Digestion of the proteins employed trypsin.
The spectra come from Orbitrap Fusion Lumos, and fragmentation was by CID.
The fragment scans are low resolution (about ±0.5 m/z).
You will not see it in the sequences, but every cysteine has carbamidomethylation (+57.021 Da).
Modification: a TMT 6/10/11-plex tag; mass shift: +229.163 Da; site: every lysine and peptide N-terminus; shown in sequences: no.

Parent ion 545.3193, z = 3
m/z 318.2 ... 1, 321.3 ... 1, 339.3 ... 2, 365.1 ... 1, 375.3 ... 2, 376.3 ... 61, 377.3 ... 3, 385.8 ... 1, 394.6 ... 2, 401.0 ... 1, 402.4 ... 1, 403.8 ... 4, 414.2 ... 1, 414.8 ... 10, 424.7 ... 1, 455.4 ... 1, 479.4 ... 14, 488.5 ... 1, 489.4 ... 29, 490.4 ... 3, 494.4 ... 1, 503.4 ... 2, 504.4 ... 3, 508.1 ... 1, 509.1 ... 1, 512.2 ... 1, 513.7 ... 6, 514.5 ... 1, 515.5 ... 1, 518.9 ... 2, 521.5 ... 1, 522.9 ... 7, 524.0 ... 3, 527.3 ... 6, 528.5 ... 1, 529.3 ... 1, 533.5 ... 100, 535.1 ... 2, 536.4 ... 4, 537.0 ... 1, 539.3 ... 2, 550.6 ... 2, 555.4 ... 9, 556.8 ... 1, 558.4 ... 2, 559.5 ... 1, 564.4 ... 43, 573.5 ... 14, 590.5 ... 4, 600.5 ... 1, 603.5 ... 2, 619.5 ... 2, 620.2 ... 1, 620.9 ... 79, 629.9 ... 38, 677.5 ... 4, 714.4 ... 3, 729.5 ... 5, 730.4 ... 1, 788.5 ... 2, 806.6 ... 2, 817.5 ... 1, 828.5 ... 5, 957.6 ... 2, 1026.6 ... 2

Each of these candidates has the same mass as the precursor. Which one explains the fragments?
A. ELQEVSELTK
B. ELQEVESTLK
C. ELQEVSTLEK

Final answer: B, ELQEVESTLK. Totals of matched b and y ions: 7 for A, 11 for B and 6 for C.

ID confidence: firm, 99%
Marked peaks: {"y1": 376.3, "y2": 489.4, "y3": 590.5, "y4": 677.5, "y5++": 403.8, "b4": 729.5, "b5": 828.5, "b5++": 414.8, "b6++": 479.4, "b7++": 522.9, "b9++": 629.9, "b7-H2O++": 513.7, "b8-H2O++": 564.4, "b9-H2O++": 620.9, "b8++ or y3-NH3": 573.5, "y1 iso1": 377.3, "y2 iso1": 490.4, "b4 iso1": 730.4}